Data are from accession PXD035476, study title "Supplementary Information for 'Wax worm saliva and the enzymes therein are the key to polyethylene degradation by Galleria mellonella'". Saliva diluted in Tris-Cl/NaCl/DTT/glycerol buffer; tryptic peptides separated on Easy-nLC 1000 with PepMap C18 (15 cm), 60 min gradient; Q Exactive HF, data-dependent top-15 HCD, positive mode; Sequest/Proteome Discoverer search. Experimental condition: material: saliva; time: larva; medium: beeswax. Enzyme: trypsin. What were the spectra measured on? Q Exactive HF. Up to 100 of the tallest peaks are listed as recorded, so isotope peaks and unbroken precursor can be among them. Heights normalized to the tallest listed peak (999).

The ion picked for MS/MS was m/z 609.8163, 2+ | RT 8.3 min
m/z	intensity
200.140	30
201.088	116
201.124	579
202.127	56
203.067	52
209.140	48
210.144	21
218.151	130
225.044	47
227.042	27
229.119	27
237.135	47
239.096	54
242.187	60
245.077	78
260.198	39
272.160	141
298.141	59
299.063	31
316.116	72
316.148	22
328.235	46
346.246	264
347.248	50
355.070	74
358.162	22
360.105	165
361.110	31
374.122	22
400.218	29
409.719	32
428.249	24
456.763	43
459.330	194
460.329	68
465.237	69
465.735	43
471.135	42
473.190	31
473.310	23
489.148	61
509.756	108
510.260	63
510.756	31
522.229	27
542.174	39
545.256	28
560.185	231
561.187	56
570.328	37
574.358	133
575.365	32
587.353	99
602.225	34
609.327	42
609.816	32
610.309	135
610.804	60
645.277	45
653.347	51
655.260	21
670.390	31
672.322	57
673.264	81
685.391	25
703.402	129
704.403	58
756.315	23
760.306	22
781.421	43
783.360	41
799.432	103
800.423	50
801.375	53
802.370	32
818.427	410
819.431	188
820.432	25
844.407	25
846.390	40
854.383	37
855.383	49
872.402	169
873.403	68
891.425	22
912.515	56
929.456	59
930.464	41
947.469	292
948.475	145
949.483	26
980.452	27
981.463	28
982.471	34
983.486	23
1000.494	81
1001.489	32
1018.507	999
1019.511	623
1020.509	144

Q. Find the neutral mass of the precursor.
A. 1217.618 Da, the result of (m/z minus 1.00728) times 2.

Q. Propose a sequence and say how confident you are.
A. SIAEDEDIKAK
Confidence: confident, 99%

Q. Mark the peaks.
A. 218.151 = y2 +AK, 346.246 = y3 +K, 459.330 = y4 +I, 574.358 = y5 +D, 703.402 = y6 +E, 818.427 = y7 +D, 409.719 = y7^2, 947.469 = y8 +E, 1018.507 = y9 +A, 509.756 = y9^2, 201.124 = b2 +SI, 272.160 = b3 +A, 645.277 = b6 +EDE, 760.306 = b7 +D, 200.140 = y2-18, 328.235 = y3-18, 685.391 = y6-18, 800.423 = y7-18, 929.456 = y8-18, 465.237 = y8-18^2, 1000.494 = y9-18, 855.383 = b8-18, 609.816 = precursor^2, 201.088 = internal-AE, 229.119 = internal-DI, 242.187 = internal-IK, 245.077 = internal-ED, 316.116 = internal-AED, 358.162 = internal-EDI, 360.105 = internal-DED, 374.122 = internal-EDE, 428.249 = internal-DIKA, 473.190 = internal-DEDI, 489.148 = internal-EDED, 202.127 = b2+i, 347.248 = y3+i, 361.110 = internal-DED+i, 460.329 = y4+i, 465.735 = y8-18^2+i, 510.260 = y9^2+i, 575.365 = y5+i, 704.403 = y6+i, 819.431 = y7+i, 820.432 = y7+2i, 930.464 = y8-18+i, 948.475 = y8+i, 949.483 = y8+2i, 1001.489 = y9-18+i, 1019.511 = y9+i, 1020.509 = y9+2i

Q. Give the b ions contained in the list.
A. b2, b3, b6 and b7.